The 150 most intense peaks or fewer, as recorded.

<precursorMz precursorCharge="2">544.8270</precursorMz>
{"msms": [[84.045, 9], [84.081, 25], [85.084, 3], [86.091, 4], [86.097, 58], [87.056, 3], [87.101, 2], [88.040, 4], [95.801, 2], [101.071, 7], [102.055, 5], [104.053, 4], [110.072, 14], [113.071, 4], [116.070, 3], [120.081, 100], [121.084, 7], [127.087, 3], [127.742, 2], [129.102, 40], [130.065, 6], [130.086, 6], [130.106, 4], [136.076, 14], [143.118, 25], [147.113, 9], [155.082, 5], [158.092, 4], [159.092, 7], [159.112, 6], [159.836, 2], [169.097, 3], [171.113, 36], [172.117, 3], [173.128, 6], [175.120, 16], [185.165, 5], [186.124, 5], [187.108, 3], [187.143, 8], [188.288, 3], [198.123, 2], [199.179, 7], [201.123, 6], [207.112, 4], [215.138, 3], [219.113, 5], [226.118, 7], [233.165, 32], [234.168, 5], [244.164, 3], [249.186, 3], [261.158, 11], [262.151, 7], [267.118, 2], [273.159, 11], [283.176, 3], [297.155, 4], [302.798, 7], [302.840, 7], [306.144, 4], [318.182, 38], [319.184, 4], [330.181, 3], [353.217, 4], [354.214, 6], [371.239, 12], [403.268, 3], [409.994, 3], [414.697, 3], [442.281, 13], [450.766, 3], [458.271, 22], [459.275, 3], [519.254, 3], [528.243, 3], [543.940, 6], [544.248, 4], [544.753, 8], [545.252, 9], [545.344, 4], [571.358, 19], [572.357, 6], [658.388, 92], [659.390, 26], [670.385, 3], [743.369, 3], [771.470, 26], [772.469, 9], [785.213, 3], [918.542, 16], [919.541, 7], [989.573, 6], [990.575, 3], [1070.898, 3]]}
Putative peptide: VAFISLSPVR (0.99)
Modifications: none | Calculated mass: 1087.6390 Da | Precursor mass error: +0.4 ppm | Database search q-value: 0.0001 | Species: Mus musculus | Neutral mass: 1087.639 Da | Stretches of unproven order: P8-V9
Peak annotations: F immonium at 120.081; y6 at 658.388; L/I immonium at 86.097; b3 at 318.182; b2 at 171.113; int. FI-CO at 233.165; y7 at 771.470; y6 isotope at 659.390; a2 at 143.118; y4 at 458.271; y5 at 571.358; y1 at 175.120; y8 at 918.542; y3 at 371.239; int. FI at 261.158; y7 isotope at 772.469; F immonium isotope at 121.084; y8 isotope at 919.541; int. IS at 201.123; y3-NH3 at 354.214; y9 at 989.573; int. IS-CO at 173.128; y5 isotope at 572.357; int. FI-CO isotope at 234.168; int. AF at 219.113; b3 isotope at 319.184; y1-NH3 at 158.092; y4 isotope at 459.275; y9 isotope at 990.575; b2 isotope at 172.117; y8-H2O^2 at 450.766; L/I immonium isotope at 87.101

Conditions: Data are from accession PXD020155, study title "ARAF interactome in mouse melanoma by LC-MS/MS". The sample is from Mus musculus. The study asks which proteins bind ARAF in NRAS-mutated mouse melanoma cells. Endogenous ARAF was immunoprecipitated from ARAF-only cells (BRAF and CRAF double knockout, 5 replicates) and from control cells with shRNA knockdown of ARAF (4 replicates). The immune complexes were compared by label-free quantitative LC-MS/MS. Sample details: strain: NRAS-mutated mouse melanoma cells; material: cultured melanoma cells; medium: HAM F-12 with 10% fetal bovine serum; extract: anti-ARAF immunoprecipitation, on-bead tryptic digest. Enzymatic digestion was performed using trypsin. These are HCD spectra acquired on Q Exactive HF-X.